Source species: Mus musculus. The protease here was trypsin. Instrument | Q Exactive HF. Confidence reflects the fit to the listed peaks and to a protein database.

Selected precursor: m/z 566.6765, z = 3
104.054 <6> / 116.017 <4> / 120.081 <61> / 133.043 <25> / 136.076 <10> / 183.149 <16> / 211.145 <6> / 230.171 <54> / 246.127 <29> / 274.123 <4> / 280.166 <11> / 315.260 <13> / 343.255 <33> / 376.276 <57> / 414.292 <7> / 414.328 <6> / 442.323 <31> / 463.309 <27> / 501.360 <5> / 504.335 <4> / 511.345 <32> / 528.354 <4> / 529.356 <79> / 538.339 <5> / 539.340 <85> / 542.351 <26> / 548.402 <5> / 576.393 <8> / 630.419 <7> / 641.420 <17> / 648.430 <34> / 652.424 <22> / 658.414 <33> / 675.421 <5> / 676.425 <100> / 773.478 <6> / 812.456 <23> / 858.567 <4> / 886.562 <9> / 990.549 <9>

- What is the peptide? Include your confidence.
  (+229.16)-LVSFPIC(+57.02)IYK(+229.16) - 99%

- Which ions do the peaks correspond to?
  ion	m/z
b4	676.425
y2	539.340
b3	529.356
F immonium	120.081
y1	376.276
intact tag	230.171
a4	648.430
b1	343.255
b4-H2O	658.414
b3-H2O	511.345
b2	442.323
int IC(+57.02)-CO	246.127
C(cam) immonium	133.043
y4	812.456
y3	652.424
int PI-CO	183.149
a1	315.260
Y immonium	136.076
b6	886.562
b5	773.478
int PI	211.145
a2	414.328
a3	501.360
a6	858.567
int IC(+57.02)	274.123
Probably mixed in: (+229.16)-LAQVFSDMISK(+229.16)/3 at m/z 566.33, with b2 414.292, y2 463.309, b3 542.351, y3 576.393, b4 641.420, b7 990.549